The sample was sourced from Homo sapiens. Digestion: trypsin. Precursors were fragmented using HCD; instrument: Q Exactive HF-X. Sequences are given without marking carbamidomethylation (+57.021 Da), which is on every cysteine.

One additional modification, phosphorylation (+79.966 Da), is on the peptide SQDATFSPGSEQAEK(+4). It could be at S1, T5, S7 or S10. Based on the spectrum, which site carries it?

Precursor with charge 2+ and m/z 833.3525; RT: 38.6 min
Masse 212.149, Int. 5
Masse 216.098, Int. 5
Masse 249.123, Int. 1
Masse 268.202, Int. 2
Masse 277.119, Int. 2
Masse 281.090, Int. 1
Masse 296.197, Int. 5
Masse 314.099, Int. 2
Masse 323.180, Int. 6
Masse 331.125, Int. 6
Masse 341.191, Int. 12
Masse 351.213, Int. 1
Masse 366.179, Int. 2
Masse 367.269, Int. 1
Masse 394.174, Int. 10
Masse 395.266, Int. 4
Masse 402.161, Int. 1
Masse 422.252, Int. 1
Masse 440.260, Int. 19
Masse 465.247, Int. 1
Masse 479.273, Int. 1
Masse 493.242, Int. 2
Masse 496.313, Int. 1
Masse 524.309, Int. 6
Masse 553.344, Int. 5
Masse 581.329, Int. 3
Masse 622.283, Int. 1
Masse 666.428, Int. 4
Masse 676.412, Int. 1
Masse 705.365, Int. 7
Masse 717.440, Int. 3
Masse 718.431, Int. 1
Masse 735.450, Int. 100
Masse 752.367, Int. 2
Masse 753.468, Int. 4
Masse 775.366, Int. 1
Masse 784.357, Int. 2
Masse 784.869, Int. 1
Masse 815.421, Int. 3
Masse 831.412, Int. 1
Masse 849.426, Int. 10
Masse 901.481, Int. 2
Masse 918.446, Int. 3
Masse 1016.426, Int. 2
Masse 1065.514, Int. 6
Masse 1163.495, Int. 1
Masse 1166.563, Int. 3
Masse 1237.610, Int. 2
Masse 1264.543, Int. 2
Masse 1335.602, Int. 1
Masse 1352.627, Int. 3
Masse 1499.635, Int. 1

The assignment to S7 agrees with y9 at 1016.426 and y10 at 1163.495, while the assignment to T5 does not. y7 at 752.367 and y8 at 849.426 will fit S7 but will not fit S10. Compatible with b2 at 216.098, b3 at 331.125 and y9 at 1016.426: S7. Not compatible: S1. The modification is assigned to S7: SQDATFS(ph)PGSEQAEK(+4).

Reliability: confident, 99%
Fragment matches:
b2: 216.098
b3-17: 314.099
b3: 331.125
y3: 351.213
b4: 402.161
y4: 479.273
y7: 752.367
precursor-98^2: 784.357
y8-18: 831.412
y8: 849.426
y9-98: 918.446
y9: 1016.426
y10-98: 1065.514
y10: 1163.495
y11-98: 1166.563
y12-98: 1237.610
y11: 1264.543
y13-98: 1352.627